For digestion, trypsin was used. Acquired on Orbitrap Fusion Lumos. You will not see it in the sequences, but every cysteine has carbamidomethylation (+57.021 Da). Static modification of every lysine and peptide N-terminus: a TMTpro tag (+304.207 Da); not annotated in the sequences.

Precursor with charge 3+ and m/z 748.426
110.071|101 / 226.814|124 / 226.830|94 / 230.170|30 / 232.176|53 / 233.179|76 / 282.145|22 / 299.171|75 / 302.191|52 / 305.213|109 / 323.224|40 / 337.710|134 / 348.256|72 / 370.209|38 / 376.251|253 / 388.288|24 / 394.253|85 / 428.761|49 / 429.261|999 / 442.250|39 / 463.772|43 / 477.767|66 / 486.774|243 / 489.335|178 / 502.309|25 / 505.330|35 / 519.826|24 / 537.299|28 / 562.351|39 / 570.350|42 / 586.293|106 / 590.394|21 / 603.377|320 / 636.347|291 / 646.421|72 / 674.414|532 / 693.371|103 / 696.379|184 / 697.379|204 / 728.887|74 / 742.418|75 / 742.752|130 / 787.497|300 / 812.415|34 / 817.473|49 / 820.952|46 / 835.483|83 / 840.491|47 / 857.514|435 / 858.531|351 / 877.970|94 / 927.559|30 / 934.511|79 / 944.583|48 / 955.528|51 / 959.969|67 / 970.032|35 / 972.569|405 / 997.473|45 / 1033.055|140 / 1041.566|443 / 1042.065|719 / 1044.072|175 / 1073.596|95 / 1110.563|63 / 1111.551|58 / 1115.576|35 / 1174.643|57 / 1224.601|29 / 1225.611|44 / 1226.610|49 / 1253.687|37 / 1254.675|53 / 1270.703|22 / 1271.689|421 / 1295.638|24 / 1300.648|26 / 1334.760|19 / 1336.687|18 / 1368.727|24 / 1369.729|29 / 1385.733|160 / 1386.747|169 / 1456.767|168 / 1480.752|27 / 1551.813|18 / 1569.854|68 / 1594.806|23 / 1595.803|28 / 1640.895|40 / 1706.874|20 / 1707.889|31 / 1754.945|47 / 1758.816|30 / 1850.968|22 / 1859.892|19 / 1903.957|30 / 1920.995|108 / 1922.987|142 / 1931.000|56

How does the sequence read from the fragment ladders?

Taking the precursor at m/z 748.426 with its charge of 3+, we get a neutral mass of 2242.256 Da.

From the C-terminus, the y series, with water plus one proton (19.018) as its origin:
y ion 857.514: +838.496 = a stretch of undetermined residues
y ion 1073.596: +216.082 = a gap, perhaps D + T, or E + S
y ion 1174.643: +101.047 = T
y ion 1271.689: +97.046 = P
y ion 1385.733: +114.044 = N
y ion 1456.767: +71.034 = A
y ion 1569.854: +113.087 = L/I
y ion 1640.895: +71.041 = A
y ion 1754.945: +114.050 = N
End of the y ladder to MH+: 488.32 = a gap, perhaps A + L/I, after taking off the terminal +304.21

From a start of one proton (1.007), the b ions read from the N-terminal end:
b1 376.251: +375.244 = A with the terminal +304.21
b2 489.335: +113.084 = L/I
b3 603.377: +114.042 = N
b4 674.414: +71.037 = A
b5 787.497: +113.083 = L/I
b6 858.531: +71.034 = A
b7 972.569: +114.038 = N
b ion 1386.747: +414.178 = a stretch of undetermined residues
From the final b ion to the whole peptide (MH+ minus water): 838.51 = a stretch of undetermined residues

Putting the steps together: ALNALANPT[216.082][838.496]. This is not a full sequence. L = Leu or Ile.

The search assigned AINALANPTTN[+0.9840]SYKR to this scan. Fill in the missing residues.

The gap of 216.082 is TN[+0.9840], calculated 216.075.
The gap of 838.496 is SYK[+304.2071]R, calculated 838.499.
Whole peptide: calculated 2242.257 Da, measured 2242.256.

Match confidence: high
Peak labels: internal-INA at 299.171; whole tag at 305.213; a1 at 348.256; internal-NALA at 370.209; b1 at 376.251; y4 2+ at 429.261; y5-H2O 2+ at 477.767; y5 2+ at 486.774; b2 at 489.335; y6 2+ at 537.299; y2-NH3 at 590.394; b3 at 603.377; y8 2+ at 636.347; a4 at 646.421; b4 at 674.414; y9 2+ at 693.371; y10 2+ at 728.887; precursor-H2O 3+ at 742.418; precursor-NH3 3+ at 742.752; b5 at 787.497; y12 2+ at 820.952; y4-NH3 at 840.491; y4 at 857.514; b6 at 858.531; y13 2+ at 877.970; y14 2+ at 934.511; a7 at 944.583; b7 at 972.569; y6 at 1073.596; y7 at 1174.643; y8-H2O at 1253.687; y8 at 1271.689; b11-NH3 at 1369.729; y9 at 1385.733; b11 at 1386.747; y10 at 1456.767; y11 at 1569.854; y12 at 1640.895; y13 at 1754.945